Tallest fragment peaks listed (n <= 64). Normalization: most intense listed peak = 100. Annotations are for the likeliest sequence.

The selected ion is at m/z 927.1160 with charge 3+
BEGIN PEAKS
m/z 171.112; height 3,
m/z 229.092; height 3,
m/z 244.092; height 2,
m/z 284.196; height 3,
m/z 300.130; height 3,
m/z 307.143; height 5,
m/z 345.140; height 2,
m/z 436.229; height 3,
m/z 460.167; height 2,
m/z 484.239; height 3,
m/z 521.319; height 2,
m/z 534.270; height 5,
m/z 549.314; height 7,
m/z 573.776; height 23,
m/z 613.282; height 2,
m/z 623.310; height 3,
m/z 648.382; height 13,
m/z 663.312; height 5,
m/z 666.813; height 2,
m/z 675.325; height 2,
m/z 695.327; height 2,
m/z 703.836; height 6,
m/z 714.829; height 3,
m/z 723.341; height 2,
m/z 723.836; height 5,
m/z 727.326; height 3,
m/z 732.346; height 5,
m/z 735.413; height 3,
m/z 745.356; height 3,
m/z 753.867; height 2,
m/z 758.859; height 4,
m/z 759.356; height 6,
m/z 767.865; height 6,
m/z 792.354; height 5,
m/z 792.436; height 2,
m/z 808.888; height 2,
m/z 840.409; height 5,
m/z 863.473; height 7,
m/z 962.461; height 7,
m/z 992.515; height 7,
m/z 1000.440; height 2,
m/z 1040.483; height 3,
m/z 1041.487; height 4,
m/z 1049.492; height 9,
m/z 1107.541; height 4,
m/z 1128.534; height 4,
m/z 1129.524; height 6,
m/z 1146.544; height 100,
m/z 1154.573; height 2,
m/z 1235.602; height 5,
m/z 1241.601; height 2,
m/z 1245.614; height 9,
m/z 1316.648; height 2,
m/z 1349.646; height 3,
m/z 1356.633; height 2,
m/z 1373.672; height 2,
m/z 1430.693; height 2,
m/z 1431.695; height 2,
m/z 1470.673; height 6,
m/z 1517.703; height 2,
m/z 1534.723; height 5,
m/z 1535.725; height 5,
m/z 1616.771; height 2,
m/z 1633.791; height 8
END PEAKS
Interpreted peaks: {"307.14": "y2 +C[+57.0215]K", "534.27": "y4 +NL", "663.31": "y5 +E", "792.35": "y6 +E", "962.46": "y8 +GL", "1049.49": "y9 +S", "1146.54": "y10 +P", "573.78": "y10(2+)", "1245.61": "y11 +V", "623.31": "y11(2+)", "1316.65": "y12 +A", "1373.67": "y13 +G", "1430.69": "y14 +G", "171.11": "b2 +GL", "436.23": "b4 +QH", "549.31": "b5 +L", "648.38": "b6 +V", "735.41": "b7 +S", "792.44": "b8 +G", "863.47": "b9 +A", "992.52": "b10 +E", "1107.54": "b11 +D", "1235.60": "b12 +Q", "1349.65": "b13 +N", "675.33": "b13(2+)", "703.84": "b14(2+) +G", "732.35": "b15(2+) +G", "1534.72": "b16 +A", "767.87": "b16(2+)", "1633.79": "b17 +V", "1128.53": "y10-H2O", "1129.52": "y10-NH3", "1356.63": "y13-NH3", "666.81": "b13-NH3(2+)", "695.33": "b14-NH3(2+)", "723.34": "b15-H2O(2+)", "723.84": "b15-NH3(2+)", "1517.70": "b16-NH3", "758.86": "b16-H2O(2+)", "759.36": "b16-NH3(2+)", "1616.77": "b17-NH3", "808.89": "b17-NH3(2+)", "521.32": "a5", "229.09": "int(NGG)", "244.09": "int(DQ)", "300.13": "int(QNG)", "345.14": "int(SGAE)", "484.24": "int(PSGLE)", "613.28": "int(PSGLEE)", "1431.70": "y14+i", "1535.73": "b16+i"}
Assignment: GLQHLVSGAEDQNGGAVPSGLEENLC[+57.0215]K
Posterior probability: 99%
Modified residues: carbamidomethylation on C26 | Elemental formula: C115H187N35O43S | Precursor error: +0.7 ppm | Intensity explained: 89% | Cleavages seen: 21 of 26 | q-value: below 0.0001 | Protein: E3 ubiquitin-protein ligase rififylin (RFFL, Q8WZ73) | Location: 291-317 | Observed mass: 2778.326 Da

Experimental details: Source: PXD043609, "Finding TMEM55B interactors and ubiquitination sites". Taxon: Homo sapiens. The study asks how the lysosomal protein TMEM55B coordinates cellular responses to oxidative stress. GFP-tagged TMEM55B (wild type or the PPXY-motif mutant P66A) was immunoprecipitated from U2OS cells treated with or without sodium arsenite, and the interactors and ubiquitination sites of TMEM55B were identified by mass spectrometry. Sample conditions: strain: U2OS; material: cells; genotype: overexpression of TMEM55B-GFP; extract: GFP immunoprecipitation, gel bands. Protease for the digest: trypsin. The mass spectrometer used was Orbitrap Fusion Lumos, with HCD as the fragmentation method.